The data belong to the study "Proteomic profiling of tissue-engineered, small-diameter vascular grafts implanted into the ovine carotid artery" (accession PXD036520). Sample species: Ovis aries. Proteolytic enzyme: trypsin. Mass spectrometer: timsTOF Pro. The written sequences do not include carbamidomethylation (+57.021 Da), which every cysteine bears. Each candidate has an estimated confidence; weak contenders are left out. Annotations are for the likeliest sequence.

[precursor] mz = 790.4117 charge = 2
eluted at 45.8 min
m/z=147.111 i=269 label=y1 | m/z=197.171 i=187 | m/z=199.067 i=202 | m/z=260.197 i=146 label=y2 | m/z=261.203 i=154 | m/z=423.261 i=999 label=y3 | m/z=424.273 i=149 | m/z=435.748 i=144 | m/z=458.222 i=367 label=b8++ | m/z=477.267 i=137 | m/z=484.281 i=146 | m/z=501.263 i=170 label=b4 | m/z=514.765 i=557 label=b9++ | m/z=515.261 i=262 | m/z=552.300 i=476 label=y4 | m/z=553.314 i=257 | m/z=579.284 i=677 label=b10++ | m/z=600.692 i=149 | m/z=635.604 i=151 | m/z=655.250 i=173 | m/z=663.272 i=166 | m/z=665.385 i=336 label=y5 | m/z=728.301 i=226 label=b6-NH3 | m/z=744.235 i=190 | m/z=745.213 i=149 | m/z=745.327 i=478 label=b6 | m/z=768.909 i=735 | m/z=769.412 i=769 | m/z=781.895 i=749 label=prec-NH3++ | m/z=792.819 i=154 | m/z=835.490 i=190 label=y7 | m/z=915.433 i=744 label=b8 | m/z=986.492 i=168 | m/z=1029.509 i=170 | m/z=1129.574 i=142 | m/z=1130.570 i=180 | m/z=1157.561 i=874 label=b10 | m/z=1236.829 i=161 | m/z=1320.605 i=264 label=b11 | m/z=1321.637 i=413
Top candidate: (+43.01)-GMLREDAVLEYLK
Match probability: 0.85
Other contenders: none
Theoretical neutral mass: 1578.8076 Da | Precursor error: +0.8 ppm | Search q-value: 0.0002 | Observed mass: 1578.809 Da | Order taken from the database: G1-R4, E5-D6, A7-V8